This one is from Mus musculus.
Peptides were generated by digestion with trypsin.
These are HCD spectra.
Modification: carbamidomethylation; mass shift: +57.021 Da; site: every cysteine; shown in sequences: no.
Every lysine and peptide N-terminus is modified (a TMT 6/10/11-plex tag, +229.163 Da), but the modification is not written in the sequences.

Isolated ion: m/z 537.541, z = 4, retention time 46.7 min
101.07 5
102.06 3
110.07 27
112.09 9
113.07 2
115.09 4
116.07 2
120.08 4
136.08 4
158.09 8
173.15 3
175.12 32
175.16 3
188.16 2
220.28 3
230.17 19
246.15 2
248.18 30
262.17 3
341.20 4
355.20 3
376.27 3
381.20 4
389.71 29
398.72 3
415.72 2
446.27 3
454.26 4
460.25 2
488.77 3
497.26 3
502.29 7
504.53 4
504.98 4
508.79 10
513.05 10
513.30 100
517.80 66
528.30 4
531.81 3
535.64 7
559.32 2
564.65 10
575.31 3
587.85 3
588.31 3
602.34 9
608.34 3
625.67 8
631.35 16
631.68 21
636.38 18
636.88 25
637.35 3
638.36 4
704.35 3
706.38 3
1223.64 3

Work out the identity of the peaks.
175.12 y1; 246.15 y2; 446.27 y4; 575.31 y5; 704.35 y6; 587.85 y8++; 636.38 y9++; 262.17 b2++; 355.20 b4++; 158.09 y1-NH3; 389.71 b5-H3PO4++; 513.05 parent-H3PO4++++; 102.06 imm(E); 110.07 imm(H); 112.09 imm(R-NH3); 230.17 cleaved tag; 636.88 y9++ M+1

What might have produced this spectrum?
HREGS[+79.9663]PLKEESLAR
Estimated probability: 99%